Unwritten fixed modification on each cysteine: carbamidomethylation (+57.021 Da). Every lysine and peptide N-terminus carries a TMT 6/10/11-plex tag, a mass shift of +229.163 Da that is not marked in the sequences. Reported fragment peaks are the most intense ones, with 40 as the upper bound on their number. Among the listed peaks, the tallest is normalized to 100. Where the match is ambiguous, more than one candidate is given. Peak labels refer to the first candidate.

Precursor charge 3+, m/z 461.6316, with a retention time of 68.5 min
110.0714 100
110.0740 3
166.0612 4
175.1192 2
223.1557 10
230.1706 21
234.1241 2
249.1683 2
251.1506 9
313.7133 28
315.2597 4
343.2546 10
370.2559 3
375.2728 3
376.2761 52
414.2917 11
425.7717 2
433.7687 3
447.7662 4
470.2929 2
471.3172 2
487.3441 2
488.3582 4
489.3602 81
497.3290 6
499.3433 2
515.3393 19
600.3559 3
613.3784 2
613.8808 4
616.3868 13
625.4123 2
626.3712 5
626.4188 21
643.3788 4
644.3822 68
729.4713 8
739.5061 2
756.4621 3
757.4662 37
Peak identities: y1 +K (376.28), y2 +L (489.36), y3 +H (626.42), y3²⁺ (313.71), y4 +L (739.51), y4²⁺ (370.26), b1 +I (343.25), b2 +A (414.29), b3 +T (515.34), b4 +E (644.38), b5 +L (757.47), b6²⁺ +H (447.77), y5-H2O²⁺ (425.77), b3-H2O (497.33), b4-H2O (626.37), a1 (315.26), a3 (487.34), a4 (616.39), a5 (729.47), int LH-CO (223.16), int LH (251.15), imm(H) (110.07), tag ion (230.17)
Putative IDs:
#1 IATELHLK, 0.99
Modifications: only the fixed ones
Chemical formula: C58[13C]8H113N13[15N]2O16
Mass error: +2.2 ppm
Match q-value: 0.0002
From protein: Lysine--tRNA ligase (lysS, Q31KH4)
Position in protein: 230-237
Species: Synechococcus elongatus

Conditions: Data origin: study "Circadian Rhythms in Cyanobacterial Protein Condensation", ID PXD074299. The sample analysed here came from Synechococcus elongatus PCC 7942 = FACHB-805. Sample details: strain: PCC 7942; time: dusk; extract: insoluble pellet fraction. Protein cleavage by trypsin. Spectra from Orbitrap Fusion Lumos, fragmentation method HCD.